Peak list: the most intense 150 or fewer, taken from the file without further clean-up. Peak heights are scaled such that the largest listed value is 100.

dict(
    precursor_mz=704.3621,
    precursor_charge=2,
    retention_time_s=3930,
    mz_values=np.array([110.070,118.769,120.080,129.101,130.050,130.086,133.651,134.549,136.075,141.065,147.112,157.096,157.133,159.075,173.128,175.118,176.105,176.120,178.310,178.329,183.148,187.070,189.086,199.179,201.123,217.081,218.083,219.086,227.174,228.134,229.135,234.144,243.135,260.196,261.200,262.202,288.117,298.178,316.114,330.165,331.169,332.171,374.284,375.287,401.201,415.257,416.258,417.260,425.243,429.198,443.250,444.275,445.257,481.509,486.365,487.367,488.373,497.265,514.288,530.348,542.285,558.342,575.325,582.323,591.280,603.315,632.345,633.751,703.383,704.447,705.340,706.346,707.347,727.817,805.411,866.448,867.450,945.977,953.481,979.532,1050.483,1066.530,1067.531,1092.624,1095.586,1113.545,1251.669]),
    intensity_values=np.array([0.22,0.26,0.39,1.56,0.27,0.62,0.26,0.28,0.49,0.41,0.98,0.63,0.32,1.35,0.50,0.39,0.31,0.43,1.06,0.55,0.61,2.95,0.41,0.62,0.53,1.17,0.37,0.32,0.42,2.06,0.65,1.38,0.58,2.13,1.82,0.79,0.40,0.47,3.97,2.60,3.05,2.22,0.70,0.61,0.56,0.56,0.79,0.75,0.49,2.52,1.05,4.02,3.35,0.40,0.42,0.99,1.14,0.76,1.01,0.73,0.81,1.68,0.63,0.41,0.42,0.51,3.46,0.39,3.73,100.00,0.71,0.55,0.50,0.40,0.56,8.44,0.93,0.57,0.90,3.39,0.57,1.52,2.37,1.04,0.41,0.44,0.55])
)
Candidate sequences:
1. GQ(deam)ELLYAGMPISK: secure
Modified residues: deamidation on Q2 | Molecular formula: C63H102N14O20S | Mass error: -1.4 ppm | Cleavages seen: 9 of 12 | Observed mass: 1406.710 Da
Matched peaks: 866.448 is y8+, 444.275 is y4+, 316.114 is b3+, 632.345 is y6+, 979.532 is y9+, 187.070 is b2+, 429.198 is b4+, 129.101 is y1-H2O+, 234.144 is y2+, 159.075 is a2+, 1092.624 is y10+, 514.288 is a5+, 147.112 is y1+, 867.450 is y8+ 13C, 542.285 is b5+, 575.325 is y5+, 199.179 is int LL-CO, 130.086 is y1-NH3+, 243.135 is int EL, 401.201 is a4+, 201.123 is int IS, 173.128 is int IS-CO, 136.075 is Y immonium, 298.178 is int PIS, 227.174 is int LL, 288.117 is a3+

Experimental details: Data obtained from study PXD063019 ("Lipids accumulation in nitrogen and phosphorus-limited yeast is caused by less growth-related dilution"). The study covers Yarrowia lipolytica and Rhodotorula toruloides. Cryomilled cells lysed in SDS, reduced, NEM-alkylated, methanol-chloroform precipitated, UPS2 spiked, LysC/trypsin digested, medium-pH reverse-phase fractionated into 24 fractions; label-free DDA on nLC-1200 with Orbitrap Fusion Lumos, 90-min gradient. The sample: strain: IFO0880; material: cells; method: label-free data-dependent acquisition, Orbitrap Fusion Lumos. Cleaved with trypsin. Fragmentation = HCD.